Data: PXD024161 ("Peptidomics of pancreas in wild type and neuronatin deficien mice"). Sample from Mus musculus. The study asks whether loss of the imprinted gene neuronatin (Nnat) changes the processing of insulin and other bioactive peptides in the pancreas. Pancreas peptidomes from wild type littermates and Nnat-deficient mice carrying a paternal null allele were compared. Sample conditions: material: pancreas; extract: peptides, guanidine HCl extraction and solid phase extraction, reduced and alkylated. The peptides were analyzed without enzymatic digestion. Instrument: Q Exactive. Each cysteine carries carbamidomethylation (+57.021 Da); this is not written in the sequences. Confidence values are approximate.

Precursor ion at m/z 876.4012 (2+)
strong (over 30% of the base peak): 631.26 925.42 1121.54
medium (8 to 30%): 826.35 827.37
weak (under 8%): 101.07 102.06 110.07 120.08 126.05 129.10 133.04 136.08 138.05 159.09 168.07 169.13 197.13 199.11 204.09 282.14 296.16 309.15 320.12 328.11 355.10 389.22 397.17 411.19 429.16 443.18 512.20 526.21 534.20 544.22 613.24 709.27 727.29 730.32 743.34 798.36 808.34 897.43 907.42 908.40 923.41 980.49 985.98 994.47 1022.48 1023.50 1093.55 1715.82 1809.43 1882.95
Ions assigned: 101.07 (imm Q); 169.13 (internal-VP-28); 197.13 (internal-VP); 199.11 (internal-PT); 282.14 (b3); 296.16 (internal-PPT); 397.17 (b4); 411.19 (internal-PPTD); 512.20 (b5); 526.21 (internal-PPTDD); 534.20 (y5); 613.24 (y6-18); 631.26 (y6); 709.27 (b7-18); 727.29 (b7); 730.32 (y7); 798.36 (a8); 808.34 (b8-18); 826.35 (b8); 827.37 (y8); 897.43 (a9); 907.42 (b9-18); 908.40 (b9-17); 925.42 (b9); 994.47 (a10); 1022.48 (b10); 1093.55 (a11); 1121.54 (b11)
Proposed peptides:
1) PPSDDSQVVPVPPTDDS - 99%
Formula: C74H114N18O31; Mass error: -1.1 ppm; Protein match: Bile salt-activated lipase (Cel, Q64285); Organism: Mus musculus